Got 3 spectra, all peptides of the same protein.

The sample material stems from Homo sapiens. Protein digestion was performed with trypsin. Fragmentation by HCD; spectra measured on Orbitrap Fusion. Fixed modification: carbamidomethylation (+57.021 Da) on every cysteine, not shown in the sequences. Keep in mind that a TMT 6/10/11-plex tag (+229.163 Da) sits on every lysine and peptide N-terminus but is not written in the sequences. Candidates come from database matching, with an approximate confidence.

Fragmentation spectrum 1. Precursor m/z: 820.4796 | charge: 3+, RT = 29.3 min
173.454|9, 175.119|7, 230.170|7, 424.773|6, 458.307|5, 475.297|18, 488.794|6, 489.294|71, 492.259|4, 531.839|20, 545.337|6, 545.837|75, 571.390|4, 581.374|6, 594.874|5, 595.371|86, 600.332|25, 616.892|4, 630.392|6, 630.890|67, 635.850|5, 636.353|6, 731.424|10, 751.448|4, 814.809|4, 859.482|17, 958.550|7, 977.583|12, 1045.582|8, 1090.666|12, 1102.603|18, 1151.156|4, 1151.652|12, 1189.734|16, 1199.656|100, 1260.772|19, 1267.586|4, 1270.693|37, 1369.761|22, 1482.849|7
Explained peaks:
  175.119 y1 +R
  458.307 y4 +AVL
  571.390 y5 +L
  731.424 y6 +C
  859.482 y7 +Q
  958.550 y8 +V
  1045.582 y9 +S
  1102.603 y10 +G
  1199.656 y11 +P
  600.332 y11^2+
  1270.693 y12 +A
  635.850 y12^2+
  1369.761 y13 +V
  1482.849 y14 +I
  424.773 b3^2+ +KFN
  977.583 b4 +E
  489.294 b4^2+
  1090.666 b5 +I
  545.837 b5^2+
  1189.734 b6 +V
  595.371 b6^2+
  1260.772 b7 +A
  630.890 b7^2+
  751.448 b10^2+ +PGS
  814.809 p-NH3^3+
  230.170 cleaved tag
  636.353 y12^2+ iso1
Potential peptides:
1) KFNEIVAPGSVQCLAVLR: 99%

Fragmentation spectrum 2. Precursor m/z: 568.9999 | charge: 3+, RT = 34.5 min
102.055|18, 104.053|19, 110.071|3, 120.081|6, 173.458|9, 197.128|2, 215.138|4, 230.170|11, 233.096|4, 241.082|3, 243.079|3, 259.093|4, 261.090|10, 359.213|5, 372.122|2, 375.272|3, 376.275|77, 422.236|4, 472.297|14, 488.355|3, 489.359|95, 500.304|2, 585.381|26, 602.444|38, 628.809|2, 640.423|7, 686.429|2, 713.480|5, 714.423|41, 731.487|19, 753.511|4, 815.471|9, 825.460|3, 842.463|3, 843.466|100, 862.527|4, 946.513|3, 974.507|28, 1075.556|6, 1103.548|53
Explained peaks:
  376.275 y1 +K
  489.359 y2 +L
  602.444 y3 +I
  731.487 y4 +E
  862.527 y5 +M
  359.213 b1 +E
  472.297 b2 +L
  585.381 b3 +L
  714.423 b4 +E
  843.466 b5 +E
  974.507 b6 +M
  1103.548 b7 +E
  713.480 y4-H2O
  825.460 b5-H2O
  686.429 a4
  815.471 a5
  946.513 a6
  1075.556 a7
  233.096 EM-CO internal
  241.082 EE-H2O internal
  243.079 EM-H2O internal
  259.093 EE internal
  261.090 EM internal
  102.055 imm(E)
  104.053 imm(M)
  230.170 cleaved tag
Potential peptides:
1) ELLEEMEILK: 99%

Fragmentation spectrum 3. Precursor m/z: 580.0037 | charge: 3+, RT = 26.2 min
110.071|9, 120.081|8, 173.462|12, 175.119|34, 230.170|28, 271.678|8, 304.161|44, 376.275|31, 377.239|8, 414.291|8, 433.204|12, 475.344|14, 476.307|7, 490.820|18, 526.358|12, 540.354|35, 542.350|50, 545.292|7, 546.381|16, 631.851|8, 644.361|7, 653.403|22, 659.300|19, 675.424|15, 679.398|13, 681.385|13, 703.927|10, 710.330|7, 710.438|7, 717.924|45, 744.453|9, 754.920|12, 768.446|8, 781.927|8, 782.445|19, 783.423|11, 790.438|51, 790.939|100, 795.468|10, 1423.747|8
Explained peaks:
  175.119 y1 +R
  304.161 y2 +E
  433.204 y3 +E
  659.300 y5 +PE
  631.851 y8^2+ +FKV
  681.385 y9^2+ +V
  377.239 b1 +F
  476.307 b2 +V
  490.820 b4^2+ +FK
  540.354 b5^2+ +V
  653.403 b7^2+ +PE
  717.924 b8^2+ +E
  782.445 b9^2+ +E
  120.081 imm(F)
  230.170 cleaved tag
Potential peptides:
1) FVFKVPEEER: 99%

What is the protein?
Serine/threonine-protein kinase MRCK beta (CDC42BPB, Q9Y5S2).